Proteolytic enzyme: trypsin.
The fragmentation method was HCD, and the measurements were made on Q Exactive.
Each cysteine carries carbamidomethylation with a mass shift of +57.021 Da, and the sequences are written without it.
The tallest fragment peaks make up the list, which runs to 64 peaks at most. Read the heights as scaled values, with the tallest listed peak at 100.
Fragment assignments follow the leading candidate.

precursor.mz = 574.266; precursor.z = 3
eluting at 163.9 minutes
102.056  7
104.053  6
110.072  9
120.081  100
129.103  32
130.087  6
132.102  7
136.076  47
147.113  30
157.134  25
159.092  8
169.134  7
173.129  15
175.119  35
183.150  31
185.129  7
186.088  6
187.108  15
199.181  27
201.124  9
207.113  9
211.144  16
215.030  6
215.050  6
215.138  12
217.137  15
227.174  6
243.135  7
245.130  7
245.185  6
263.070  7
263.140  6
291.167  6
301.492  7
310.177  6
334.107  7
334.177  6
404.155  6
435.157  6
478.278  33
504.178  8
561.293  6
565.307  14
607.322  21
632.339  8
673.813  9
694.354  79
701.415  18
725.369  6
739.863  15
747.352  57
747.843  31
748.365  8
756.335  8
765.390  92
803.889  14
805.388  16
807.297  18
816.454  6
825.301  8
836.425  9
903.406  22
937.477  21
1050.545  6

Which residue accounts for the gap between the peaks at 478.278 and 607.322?
It works out to 129.044, which fits glutamate (E) (residue mass 129.043).

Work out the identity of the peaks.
{"y_1": 175.12, "y_4": 478.28, "y_5": 607.32, "y_6": 694.35, "y_7": 765.39, "b_2": 263.07, "b_3": 334.11, "b_4": 435.16, "y_7-NH3": 748.37, "b_5-H2O": 504.18, "imm E": 102.06, "imm M": 104.05, "imm F": 120.08}

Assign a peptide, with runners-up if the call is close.
M(+15.99)DATSFSSIASEFGVR
Probability correct: 99%